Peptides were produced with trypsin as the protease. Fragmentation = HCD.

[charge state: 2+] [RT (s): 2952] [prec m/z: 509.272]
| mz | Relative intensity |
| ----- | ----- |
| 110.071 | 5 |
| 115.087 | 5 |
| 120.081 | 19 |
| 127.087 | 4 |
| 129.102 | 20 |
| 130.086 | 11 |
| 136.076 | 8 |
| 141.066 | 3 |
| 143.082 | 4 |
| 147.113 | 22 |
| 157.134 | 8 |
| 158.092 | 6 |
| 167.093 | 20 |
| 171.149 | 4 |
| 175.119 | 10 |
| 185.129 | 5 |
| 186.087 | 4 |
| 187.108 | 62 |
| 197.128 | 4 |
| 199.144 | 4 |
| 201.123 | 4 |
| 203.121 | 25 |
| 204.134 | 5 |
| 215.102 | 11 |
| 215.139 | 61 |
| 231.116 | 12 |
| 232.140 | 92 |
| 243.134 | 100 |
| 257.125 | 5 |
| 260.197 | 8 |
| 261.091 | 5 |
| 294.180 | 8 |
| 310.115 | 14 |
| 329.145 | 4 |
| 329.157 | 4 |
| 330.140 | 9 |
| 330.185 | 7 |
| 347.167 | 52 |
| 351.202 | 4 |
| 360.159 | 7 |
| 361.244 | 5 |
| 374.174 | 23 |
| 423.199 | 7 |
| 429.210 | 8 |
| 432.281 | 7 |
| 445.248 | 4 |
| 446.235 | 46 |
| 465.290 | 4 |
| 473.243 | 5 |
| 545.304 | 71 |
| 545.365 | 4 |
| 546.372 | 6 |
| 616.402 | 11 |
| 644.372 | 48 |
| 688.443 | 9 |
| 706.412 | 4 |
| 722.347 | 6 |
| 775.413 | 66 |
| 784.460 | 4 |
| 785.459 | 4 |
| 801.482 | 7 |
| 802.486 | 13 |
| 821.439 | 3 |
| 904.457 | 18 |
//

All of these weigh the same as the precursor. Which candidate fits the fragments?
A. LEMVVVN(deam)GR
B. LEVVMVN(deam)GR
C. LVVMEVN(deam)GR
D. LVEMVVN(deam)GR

Answer: A
How many b and y ions does each candidate match? 11 for A, 7 for B, 5 for C and 7 for D.

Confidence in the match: confident
Fragment annotation: 243.134 b2 | 232.140 y2 | 545.304 y5 | 775.413 y7 | 187.108 internal VN(deam)-CO | 215.139 a2 | 347.167 y3 | 644.372 y6 | 446.235 y4 | 203.121 internal MV-CO | 374.174 b3 | 904.457 y8 | 231.116 internal MV | 215.102 internal VN(deam) | 175.119 y1 | 330.140 y3-NH3 | 429.210 y4-NH3 | 360.159 internal EMV | 330.185 internal MVV | 158.092 y1-NH3 | 261.091 internal EM | 473.243 b4 | 199.144 internal VV | 445.248 a4 | 329.157 y3-H2O | 171.149 internal VV-CO